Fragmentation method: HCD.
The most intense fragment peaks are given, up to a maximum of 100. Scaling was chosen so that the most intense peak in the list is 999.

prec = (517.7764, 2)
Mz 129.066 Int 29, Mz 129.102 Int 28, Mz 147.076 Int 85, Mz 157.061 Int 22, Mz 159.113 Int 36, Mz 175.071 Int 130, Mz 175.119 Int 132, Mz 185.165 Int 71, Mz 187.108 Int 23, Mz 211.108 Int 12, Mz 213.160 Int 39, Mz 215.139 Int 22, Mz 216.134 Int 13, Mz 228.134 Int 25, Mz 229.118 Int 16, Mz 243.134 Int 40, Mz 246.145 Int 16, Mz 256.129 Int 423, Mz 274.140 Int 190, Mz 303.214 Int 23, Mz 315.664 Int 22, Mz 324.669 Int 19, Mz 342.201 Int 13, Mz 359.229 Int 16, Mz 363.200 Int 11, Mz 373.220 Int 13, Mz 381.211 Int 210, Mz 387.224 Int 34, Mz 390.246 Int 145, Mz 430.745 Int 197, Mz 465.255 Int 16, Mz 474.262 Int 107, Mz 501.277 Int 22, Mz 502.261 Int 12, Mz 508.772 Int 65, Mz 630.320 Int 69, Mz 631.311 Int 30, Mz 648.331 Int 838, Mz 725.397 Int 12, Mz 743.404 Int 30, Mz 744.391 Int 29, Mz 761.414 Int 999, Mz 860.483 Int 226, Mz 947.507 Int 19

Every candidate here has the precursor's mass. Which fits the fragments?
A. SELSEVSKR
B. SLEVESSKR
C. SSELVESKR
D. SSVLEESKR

Candidate D, SSVLEESKR.

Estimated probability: 99%
Annotated peaks:
147.076 → a2
157.061 → b2-H2O
159.113 → internal-SV-CO
175.071 → b2
175.119 → y1
185.165 → internal-VL-CO
187.108 → internal-SV
213.160 → internal-VL
215.139 → internal-LE-CO
216.134 → internal-SK
243.134 → internal-LE
246.145 → a3
256.129 → b3-H2O
274.140 → b3
303.214 → y2
315.664 → y5-H2O(2+)
324.669 → y5(2+)
342.201 → internal-VLE
359.229 → a4
373.220 → y3-NH3
381.211 → y6(2+)
387.224 → b4
390.246 → y3
430.745 → y7(2+)
465.255 → y8-H2O(2+)
474.262 → y8(2+)
501.277 → y4-H2O
502.261 → y4-NH3
508.772 → parent-H2O(2+)
630.320 → y5-H2O
648.331 → y5
743.404 → y6-H2O
744.391 → y6-NH3
761.414 → y6
860.483 → y7
947.507 → y8